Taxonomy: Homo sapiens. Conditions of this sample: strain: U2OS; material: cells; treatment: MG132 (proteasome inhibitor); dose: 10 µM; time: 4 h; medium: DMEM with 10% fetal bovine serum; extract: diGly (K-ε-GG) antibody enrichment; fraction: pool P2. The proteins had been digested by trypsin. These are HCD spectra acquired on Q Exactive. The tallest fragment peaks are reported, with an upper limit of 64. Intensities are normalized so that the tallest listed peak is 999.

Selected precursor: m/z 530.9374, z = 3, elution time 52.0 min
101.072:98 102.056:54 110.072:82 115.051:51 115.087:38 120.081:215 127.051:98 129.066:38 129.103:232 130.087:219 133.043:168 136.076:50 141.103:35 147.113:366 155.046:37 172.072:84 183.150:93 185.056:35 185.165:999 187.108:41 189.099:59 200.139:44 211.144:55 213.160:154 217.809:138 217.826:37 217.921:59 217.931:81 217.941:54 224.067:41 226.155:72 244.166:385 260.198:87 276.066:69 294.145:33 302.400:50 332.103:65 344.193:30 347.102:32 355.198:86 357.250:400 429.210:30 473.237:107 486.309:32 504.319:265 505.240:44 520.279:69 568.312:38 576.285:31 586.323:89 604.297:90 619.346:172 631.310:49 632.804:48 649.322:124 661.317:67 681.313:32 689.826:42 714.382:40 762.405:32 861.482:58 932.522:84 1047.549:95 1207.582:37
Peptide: VIGNC(cam)DAK(gg)DFPIK, 99%
PTMs: carbamidomethylation on C5 and a diglycine remnant of ubiquitin on K8 | Elemental formula: C69H111N19O22S | Calculated mass: 1589.7872 Da | Mass error: +2.0 ppm | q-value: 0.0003
Peak assignments: 185.165 a2 | 357.250 y3 | 147.113 y1 | 504.319 y4 | 129.103 y1-H2O | 130.087 y1-NH3 | 120.081 immonium F | 619.346 y5 | 133.043 immonium C(cam) | 213.160 b2 | 473.237 internal-DFPI | 1047.549 y8 | 183.150 internal-PI-CO | 604.297 y9++ | 260.198 y2 | 932.522 y7 | 172.072 internal-GN | 276.066 internal-C(cam)D | 661.317 y10++ | 332.103 internal-GNC(cam) | 861.482 y6 | 211.144 internal-PI | 505.240 internal-K(gg)DF | 689.826 y11++ | 1207.582 y9 | 486.309 y4-H2O | 347.102 internal-C(cam)DA | 681.313 y11-NH3++ | 429.210 internal-DAK(gg)